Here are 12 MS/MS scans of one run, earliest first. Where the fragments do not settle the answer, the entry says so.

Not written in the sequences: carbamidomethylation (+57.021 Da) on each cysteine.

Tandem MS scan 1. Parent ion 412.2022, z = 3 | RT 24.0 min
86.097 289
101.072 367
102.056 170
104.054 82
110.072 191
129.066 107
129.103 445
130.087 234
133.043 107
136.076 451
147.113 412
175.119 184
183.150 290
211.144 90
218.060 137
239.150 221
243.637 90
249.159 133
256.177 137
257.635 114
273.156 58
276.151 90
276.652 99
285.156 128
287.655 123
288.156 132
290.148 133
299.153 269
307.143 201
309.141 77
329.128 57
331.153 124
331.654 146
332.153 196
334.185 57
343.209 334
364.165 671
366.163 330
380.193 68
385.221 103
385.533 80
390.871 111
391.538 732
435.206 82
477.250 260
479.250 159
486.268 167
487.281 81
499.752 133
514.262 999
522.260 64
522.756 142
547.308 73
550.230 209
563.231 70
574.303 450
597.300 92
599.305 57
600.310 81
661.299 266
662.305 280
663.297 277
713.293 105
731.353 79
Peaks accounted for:
ion	m/z
y1	147.113
y2	307.143
y3	364.165
y4	477.250
y5	574.303
y5^2	287.655
b2	256.177
b3	385.221
b4	514.262
b4^2	257.635
b5	661.299
b5^2	331.153
y1-H2O	129.103
y1-NH3	130.087
b2-NH3	239.150
b5-CH4SO	597.300
a4	486.268
precursor-CH4SO^3	390.871
Imm-L/I	86.097
Imm-E	102.056
Imm-M	104.054
Imm-C(cam)	133.043
Leading candidate: VREEM[+15.9949]PLGCK
ID confidence: confident, 99%
Alternative assignments: none
Modifications: oxidation on M5
Theoretical neutral mass: 1233.5846 Da
Explained intensity: 46%
Bond coverage: 8 of 9
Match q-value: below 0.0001
Organism: Paracoccus denitrificans
Neutral mass: 1233.585 Da

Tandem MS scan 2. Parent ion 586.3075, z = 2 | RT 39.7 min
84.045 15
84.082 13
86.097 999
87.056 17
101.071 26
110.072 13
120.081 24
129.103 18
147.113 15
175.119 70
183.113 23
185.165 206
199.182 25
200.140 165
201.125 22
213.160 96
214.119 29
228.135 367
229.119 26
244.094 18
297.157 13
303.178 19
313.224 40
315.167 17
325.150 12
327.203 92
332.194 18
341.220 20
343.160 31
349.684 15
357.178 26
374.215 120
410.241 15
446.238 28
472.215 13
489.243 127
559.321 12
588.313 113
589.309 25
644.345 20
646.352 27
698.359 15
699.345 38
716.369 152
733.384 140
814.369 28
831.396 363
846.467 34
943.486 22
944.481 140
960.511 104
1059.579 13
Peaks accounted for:
ion	m/z
y1	175.119
y2	303.178
y3	374.215
y4	489.243
y5	588.313
y6	716.369
y7	831.396
y8	944.481
b3	228.135
b4	341.220
y4-NH3	472.215
y6-H2O	698.359
y6-NH3	699.345
y6-H2O^2	349.684
y7-NH3	814.369
a2	87.056
a3	200.140
a4	313.224
int ID-CO	201.125
int ID	229.119
int DQ	244.094
int DQV	343.160
int IDQ	357.178
Imm-Q-NH3	84.045
Imm-L/I	86.097
Imm-Q	101.071
Leading candidate: GGIIDQVDAQR
ID confidence: confident, 99%
Alternative assignments: none
Modifications: none
Theoretical neutral mass: 1170.5993 Da
Explained intensity: 74%
Bond coverage: 8 of 10
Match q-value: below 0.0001
Organism: Paracoccus denitrificans
Neutral mass: 1170.600 Da
Looks chimeric with: IVNISSINGQK [z=2] - y1 147.113, b2 213.160, b3 327.203, y3 332.194, y4 446.238, y5 559.321, y6 646.352, y7 733.384, y8 846.467, y9 960.511, y10 1059.579

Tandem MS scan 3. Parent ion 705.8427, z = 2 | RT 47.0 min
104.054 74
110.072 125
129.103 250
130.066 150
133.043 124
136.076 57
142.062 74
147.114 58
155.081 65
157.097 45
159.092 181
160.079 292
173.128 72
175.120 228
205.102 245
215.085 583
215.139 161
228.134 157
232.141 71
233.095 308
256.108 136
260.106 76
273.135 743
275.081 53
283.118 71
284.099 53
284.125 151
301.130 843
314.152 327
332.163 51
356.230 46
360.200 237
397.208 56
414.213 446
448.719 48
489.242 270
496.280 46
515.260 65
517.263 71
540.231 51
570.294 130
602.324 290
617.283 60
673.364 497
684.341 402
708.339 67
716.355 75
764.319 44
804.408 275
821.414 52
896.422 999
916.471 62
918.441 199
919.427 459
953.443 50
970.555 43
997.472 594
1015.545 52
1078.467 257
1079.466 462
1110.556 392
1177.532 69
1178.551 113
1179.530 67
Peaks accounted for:
ion	m/z
y1	175.120
y2	232.141
y6	570.294
y8	684.341
y10	896.422
y10^2	448.719
y11	997.472
y12	1110.556
b2	301.130
b3	414.213
b4	515.260
b12	1179.530
b2-H2O	283.118
b2-NH3	284.099
a2	273.135
int GP	155.081
int IT	215.139
Imm-W	159.092
Leading candidate: NWITPDGGPGPSGR
ID confidence: confident, 99%
Alternative assignments: none
Modifications: none
Theoretical neutral mass: 1409.6688 Da
Explained intensity: 43%
Bond coverage: 7 of 13
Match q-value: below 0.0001
Organism: Paracoccus denitrificans
Neutral mass: 1409.671 Da

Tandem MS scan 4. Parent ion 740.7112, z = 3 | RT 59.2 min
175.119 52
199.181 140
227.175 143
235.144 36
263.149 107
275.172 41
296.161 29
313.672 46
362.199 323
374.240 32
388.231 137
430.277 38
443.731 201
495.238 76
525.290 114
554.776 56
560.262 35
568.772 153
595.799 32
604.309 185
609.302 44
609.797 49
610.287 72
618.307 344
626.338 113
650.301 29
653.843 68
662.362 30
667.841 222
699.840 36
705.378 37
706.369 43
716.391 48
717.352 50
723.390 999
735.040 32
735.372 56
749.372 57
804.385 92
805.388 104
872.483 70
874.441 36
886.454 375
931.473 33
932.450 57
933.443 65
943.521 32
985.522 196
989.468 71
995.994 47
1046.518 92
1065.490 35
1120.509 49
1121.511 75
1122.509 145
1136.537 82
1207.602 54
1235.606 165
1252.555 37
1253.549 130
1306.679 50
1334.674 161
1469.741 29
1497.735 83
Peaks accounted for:
ion	m/z
y1	175.119
y4	388.231
y5	525.290
y5^2	263.149
y6	626.338
y6^2	313.672
y7	723.390
y7^2	362.199
y8	886.454
y8^2	443.731
y9	985.522
y16^2	931.473
y17^2	995.994
y18^2	1046.518
b5	662.362
b7	874.441
b8	989.468
b8^2	495.238
b9	1136.537
b9^2	568.772
b10	1235.606
b10^2	618.307
b11	1334.674
b11^2	667.841
b12	1497.735
b12^2	749.372
y7-H2O	705.378
y7-NH3	706.369
b9-NH3^2	560.262
b10-NH3^2	609.797
a11	1306.679
a12	1469.741
precursor-NH3^3	735.040
precursor-NH3^3 13C	735.372
Leading candidate: KTEFRPDDFVVYPTHGVGR
ID confidence: confident, 99%
Alternative assignments: none
Modifications: none
Theoretical neutral mass: 2219.1124 Da
Explained intensity: 70%
Bond coverage: 14 of 18
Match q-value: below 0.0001
Organism: Paracoccus denitrificans
Neutral mass: 2219.112 Da

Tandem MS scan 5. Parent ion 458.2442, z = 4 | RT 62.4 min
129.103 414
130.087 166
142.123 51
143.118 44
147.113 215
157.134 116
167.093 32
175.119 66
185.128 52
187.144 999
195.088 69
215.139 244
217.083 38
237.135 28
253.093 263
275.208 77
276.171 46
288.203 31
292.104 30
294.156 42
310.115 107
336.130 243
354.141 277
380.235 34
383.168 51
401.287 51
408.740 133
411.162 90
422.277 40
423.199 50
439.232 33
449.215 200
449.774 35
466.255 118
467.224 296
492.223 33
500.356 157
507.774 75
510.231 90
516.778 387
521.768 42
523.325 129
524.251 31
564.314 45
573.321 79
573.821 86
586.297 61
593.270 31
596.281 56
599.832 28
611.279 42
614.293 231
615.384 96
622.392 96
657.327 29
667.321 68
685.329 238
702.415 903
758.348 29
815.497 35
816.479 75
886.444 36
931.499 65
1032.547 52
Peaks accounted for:
ion	m/z
y1	147.113
y2	275.208
y3	422.277
y4	523.325
y5	622.392
y7	816.479
y7^2	408.740
y8	931.499
y8^2	466.255
y9	1032.547
y9^2	516.778
y10^2	573.321
b2	253.093
b3	354.141
b4	467.224
b5	614.293
b6	685.329
y1-H2O	129.103
y1-NH3	130.087
y9-H2O^2	507.774
y10-H2O^2	564.314
y11-H2O^2	599.832
b3-H2O	336.130
b4-H2O	449.215
b5-H2O	596.281
b6-H2O	667.321
a4	439.232
a5	586.297
int AL-CO	157.134
int GH-CO	167.093
int AL	185.128
int TL-CO	187.144
int GH	195.088
int TL	215.139
int TD	217.083
int HV	237.135
int FK	276.171
int GHV	294.156
int DGH	310.115
int TDGH	411.162
y10^2 13C	573.821
Leading candidate: DHTLFALTDGHVTFKK
ID confidence: confident, 99%
Alternative assignments: none
Modifications: none
Theoretical neutral mass: 1828.9472 Da
Explained intensity: 75%
Bond coverage: 13 of 15
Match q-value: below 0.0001
Organism: Paracoccus denitrificans
Neutral mass: 1828.948 Da

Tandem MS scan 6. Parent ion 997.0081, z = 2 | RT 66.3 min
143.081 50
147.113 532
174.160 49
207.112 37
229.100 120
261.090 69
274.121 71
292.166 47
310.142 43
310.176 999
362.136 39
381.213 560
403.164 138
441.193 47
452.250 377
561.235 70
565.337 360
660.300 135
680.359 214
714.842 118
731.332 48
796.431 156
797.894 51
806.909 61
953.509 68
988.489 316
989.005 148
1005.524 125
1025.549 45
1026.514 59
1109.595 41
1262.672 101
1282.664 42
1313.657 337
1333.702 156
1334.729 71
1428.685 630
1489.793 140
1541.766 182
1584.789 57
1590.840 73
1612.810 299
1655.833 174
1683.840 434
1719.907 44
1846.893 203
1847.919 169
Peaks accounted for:
ion	m/z
y1	147.113
y2	310.176
y3	381.213
y4	452.250
y5	565.337
y6	680.359
y9	1005.524
y11	1262.672
y12	1333.702
y14	1489.793
y15	1590.840
y16	1719.907
b2	143.081
b3	274.121
b4	403.164
b6	561.235
b7	660.300
b8	731.332
b10	988.489
b13	1313.657
b14	1428.685
b14^2	714.842
b15	1541.766
b16	1612.810
b16^2	806.909
b17	1683.840
b18	1846.893
y2-H2O	292.166
b16-H2O^2	797.894
a17	1655.833
int ME	261.090
int MET	362.136
Leading candidate: AAMETGVATRPLDDIAAYK
ID confidence: confident, 99%
Alternative assignments: none
Modifications: none
Theoretical neutral mass: 1991.9986 Da
Explained intensity: 86%
Bond coverage: 14 of 18
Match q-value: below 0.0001
Organism: Paracoccus denitrificans
Neutral mass: 1992.002 Da

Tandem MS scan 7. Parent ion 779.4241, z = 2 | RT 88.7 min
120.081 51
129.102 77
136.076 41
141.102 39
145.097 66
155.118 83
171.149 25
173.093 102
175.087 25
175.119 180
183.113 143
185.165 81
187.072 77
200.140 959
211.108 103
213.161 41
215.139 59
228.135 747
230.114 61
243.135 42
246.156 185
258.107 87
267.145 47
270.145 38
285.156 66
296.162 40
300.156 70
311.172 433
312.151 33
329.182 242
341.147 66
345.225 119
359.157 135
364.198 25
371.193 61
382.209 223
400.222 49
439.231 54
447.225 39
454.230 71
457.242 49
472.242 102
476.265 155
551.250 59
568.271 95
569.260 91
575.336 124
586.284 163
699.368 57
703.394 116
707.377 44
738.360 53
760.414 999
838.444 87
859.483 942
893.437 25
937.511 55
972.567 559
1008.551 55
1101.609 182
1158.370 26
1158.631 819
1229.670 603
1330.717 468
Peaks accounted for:
ion	m/z
y1	175.119
y2	246.156
y3	345.225
y4	476.265
y5	575.336
y6	703.394
y7	760.414
y8	859.483
y9	972.567
y10	1101.609
y11	1158.631
y12	1229.670
y13	1330.717
b2	228.135
b3	329.182
b4	400.222
b5	457.242
b6	586.284
b7	699.368
b2-NH3	211.108
b3-H2O	311.172
b4-H2O	382.209
b5-H2O	439.231
b6-H2O	568.271
b6-NH3	569.260
a2	200.140
int TA-CO	145.097
int TA	173.093
int IV-CO	185.165
int GE	187.072
int IV	213.161
int LT	215.139
int TAG	230.114
int EI	243.135
int AGE	258.107
int VGQ	285.156
int GEI	300.156
int TAGE	359.157
int AGEI	371.193
Leading candidate: NLTAGEIVGQVMVAR
ID confidence: confident, 99%
Alternative assignments: none
Modifications: none
Theoretical neutral mass: 1556.8345 Da
Explained intensity: 88%
Bond coverage: 13 of 14
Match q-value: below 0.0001
Organism: Paracoccus denitrificans
Neutral mass: 1556.834 Da

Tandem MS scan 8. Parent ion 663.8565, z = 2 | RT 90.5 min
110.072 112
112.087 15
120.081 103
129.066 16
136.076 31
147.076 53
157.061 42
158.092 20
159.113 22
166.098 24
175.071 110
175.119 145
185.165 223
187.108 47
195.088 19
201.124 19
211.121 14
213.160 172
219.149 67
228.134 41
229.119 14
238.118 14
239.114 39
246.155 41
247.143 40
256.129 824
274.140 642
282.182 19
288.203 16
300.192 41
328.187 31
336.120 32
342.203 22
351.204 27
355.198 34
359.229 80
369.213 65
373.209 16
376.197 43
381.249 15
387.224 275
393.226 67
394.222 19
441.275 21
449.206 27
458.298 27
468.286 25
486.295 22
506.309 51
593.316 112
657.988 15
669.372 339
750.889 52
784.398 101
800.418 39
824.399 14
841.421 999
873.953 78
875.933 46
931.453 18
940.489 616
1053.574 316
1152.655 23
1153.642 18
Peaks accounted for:
ion	m/z
y1	175.119
y2	246.155
y3	393.226
y4	506.309
y5	669.372
y6	784.398
y7	841.421
y8	940.489
y9	1053.574
b2	175.071
b3	274.140
b4	387.224
b5	486.295
y1-NH3	158.092
y3-NH3	376.197
y7-NH3	824.399
b2-H2O	157.061
b3-H2O	256.129
b4-H2O	369.213
b5-H2O	468.286
a2	147.076
a4	359.229
a5	458.298
int SV-CO	159.113
int VL-CO	185.165
int SV	187.108
int VL	213.160
int SVL-H2O	282.182
int SVL	300.192
int GDY	336.120
int GDYL	449.206
Imm-R-NH3	112.087
Imm-F	120.081
Imm-Y	136.076
Leading candidate: SSVLVGDYLFAR
ID confidence: confident, 99%
Alternative assignments: none
Modifications: none
Theoretical neutral mass: 1325.6980 Da
Explained intensity: 85%
Bond coverage: 10 of 11
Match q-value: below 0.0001
Organism: Paracoccus denitrificans
Neutral mass: 1325.698 Da

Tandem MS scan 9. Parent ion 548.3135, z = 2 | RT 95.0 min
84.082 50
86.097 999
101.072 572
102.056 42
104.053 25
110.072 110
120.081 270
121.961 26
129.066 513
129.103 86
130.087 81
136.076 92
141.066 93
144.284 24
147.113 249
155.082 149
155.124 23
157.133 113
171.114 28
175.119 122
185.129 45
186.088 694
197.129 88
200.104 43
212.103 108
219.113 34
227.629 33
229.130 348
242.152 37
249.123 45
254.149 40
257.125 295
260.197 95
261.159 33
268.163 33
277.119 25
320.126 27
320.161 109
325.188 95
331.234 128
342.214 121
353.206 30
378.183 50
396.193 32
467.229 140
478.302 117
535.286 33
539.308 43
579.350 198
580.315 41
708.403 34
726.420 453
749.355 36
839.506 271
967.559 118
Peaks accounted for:
ion	m/z
y1	147.113
y2	260.197
y3	331.234
y4	478.302
y5	579.350
y6	726.420
y7	839.506
y9	967.559
b2	129.066
b3	186.088
b4	257.125
y1-H2O	129.103
y1-NH3	130.087
y6-H2O	708.403
a2	101.072
a4	229.130
precursor-H2O^2	539.308
int AL-CO	157.133
int AL	185.129
int AGA	200.104
int FA	219.113
int GAL	242.152
int FT	249.123
int LF	261.159
int TFA	320.161
int FTF-H2O	378.183
int FTF	396.193
int FTFA	467.229
Imm-K-NH3	84.082
Imm-L/I	86.097
Imm-F	120.081
Leading candidate: GAGALFTFAIK
ID confidence: confident, 99%
Alternative assignments: none
Modifications: none
Theoretical neutral mass: 1094.6124 Da
Explained intensity: 81%
Bond coverage: 9 of 10
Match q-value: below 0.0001
Organism: Paracoccus denitrificans
Neutral mass: 1094.612 Da

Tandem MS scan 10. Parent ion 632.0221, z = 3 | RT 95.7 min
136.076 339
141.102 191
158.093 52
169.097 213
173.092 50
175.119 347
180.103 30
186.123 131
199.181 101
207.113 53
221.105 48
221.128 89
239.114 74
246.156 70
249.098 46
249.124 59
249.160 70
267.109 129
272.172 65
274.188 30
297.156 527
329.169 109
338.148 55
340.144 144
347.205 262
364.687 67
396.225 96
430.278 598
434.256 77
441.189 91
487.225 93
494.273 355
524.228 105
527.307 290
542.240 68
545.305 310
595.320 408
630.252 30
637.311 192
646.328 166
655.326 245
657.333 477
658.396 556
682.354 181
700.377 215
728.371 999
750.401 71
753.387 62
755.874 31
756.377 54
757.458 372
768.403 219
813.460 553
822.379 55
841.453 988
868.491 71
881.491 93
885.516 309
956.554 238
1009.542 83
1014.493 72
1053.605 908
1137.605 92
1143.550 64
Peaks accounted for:
ion	m/z
y1	175.119
y2	274.188
y4	430.278
y5	545.305
y6	658.396
y7	757.458
y8	885.516
y9	956.554
y10	1053.605
y10^2	527.307
b5	487.225
b7	657.333
b7^2	329.169
b8	728.371
b8^2	364.687
b9	841.453
b11	1009.542
b12	1137.605
y1-NH3	158.093
y8-NH3	868.491
y8-H2O^2	434.256
a8	700.377
a9	813.460
int PA-CO	141.102
int PA	169.097
int PAQ	297.156
int PAQV	396.225
Leading candidate: RGDSALGALPAQVLDGVVR
ID confidence: confident, 99%
Alternative assignments: none
Modifications: none
Theoretical neutral mass: 1893.0432 Da
Explained intensity: 67%
Bond coverage: 12 of 18
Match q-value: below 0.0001
Organism: Paracoccus denitrificans
Neutral mass: 1893.044 Da
Looks chimeric with: AMHTTLILYAEHEFNASTFTAR [z=4] - y2 246.156, b3 340.144, y3 347.205, b4 441.189, y4 494.273, b5 542.240, y5 595.320, b6 655.326, y6 682.354, y7 753.387, b7 768.403, b8 881.491, y10 1143.550

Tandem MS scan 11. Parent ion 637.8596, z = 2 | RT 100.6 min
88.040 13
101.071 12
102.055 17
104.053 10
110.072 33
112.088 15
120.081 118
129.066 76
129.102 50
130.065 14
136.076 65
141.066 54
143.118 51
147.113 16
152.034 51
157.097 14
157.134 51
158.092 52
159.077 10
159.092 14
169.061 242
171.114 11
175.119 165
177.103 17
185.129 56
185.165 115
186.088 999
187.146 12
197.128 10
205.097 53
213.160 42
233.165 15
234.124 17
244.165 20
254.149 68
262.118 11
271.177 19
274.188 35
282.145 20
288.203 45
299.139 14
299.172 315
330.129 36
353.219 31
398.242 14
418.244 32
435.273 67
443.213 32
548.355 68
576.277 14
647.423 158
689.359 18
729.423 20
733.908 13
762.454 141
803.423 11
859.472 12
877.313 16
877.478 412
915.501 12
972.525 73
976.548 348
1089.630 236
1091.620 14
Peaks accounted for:
ion	m/z
y1	175.119
y2	288.203
y3	435.273
y4	548.355
y5	647.423
y6	762.454
y7	877.478
y8	976.548
y9	1089.630
b2	186.088
b3	299.172
b4	398.242
y3-NH3	418.244
y7-H2O	859.472
b2-NH3	169.061
b3-NH3	282.145
a2	158.092
a3	271.177
int LV-CO	185.165
int LV	213.160
int VDD	330.129
int LVDD	443.213
Imm-D	88.040
Imm-Q	101.071
Imm-R-NH3	112.088
Imm-F	120.081
Leading candidate: GQLVDDVLFLR
ID confidence: confident, 99%
Alternative assignments: none
Modifications: none
Theoretical neutral mass: 1273.7030 Da
Explained intensity: 77%
Bond coverage: 9 of 10
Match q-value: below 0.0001
Organism: Paracoccus denitrificans
Neutral mass: 1273.705 Da

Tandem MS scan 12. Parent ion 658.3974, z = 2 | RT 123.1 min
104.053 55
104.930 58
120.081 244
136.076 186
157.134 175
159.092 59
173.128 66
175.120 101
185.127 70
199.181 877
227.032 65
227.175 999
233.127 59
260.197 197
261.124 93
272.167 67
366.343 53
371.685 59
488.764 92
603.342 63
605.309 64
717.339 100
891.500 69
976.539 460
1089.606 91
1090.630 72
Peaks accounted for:
ion	m/z
y2	260.197
y5	603.342
y8	976.539
y8^2	488.764
y9	1089.606
b2	227.175
a2	199.181
int PY-CO	233.127
int PY	261.124
Imm-Y	136.076
Leading candidate: LILPYLDLDLK
ID confidence: possible, 45%
Alternative assignments: LILPYLDIDLK - possible, 45%
Neutral mass: 1314.780 Da

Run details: Origin (species): Paracoccus denitrificans PD1222. Sample conditions: strain: PD1222; material: cells; time: mid-exponential phase; extract: SDS lysate, tryptic peptides (SP3). Digestion: trypsin. The instrument used was Q Exactive.